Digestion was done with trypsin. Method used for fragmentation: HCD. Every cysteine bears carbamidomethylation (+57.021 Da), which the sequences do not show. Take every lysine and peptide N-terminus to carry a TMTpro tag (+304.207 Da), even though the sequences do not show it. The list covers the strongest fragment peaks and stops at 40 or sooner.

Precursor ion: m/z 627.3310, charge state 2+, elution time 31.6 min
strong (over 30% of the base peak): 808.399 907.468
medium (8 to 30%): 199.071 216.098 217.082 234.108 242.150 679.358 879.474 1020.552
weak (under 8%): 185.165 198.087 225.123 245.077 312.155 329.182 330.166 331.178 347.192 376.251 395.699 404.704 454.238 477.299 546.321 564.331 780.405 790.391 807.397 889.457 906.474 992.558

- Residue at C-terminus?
  S = serine.

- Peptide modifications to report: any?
  The answer is no.

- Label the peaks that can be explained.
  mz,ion
808.399,b5
907.468,b6
1020.552,b7
216.098,y2-H2O
679.358,b4
217.082,y2-NH3
242.150,internal-LQ
234.108,y2
879.474,a6
780.405,a5
376.251,b1
564.331,b3
329.182,y3-H2O
477.299,b2
245.077,internal-DE
330.166,y3-NH3
992.558,a7
347.192,y3
889.457,b6-H2O
546.321,b3-H2O
790.391,b5-H2O

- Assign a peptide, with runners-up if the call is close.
  ATSDEVLQS (99%)

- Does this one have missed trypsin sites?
  The peptide contains none.

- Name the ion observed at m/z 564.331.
  The identity of the m/z 564.331 peak is b3: the first 3 residues (ATS), charge 1+.

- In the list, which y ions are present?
  y2 and y3.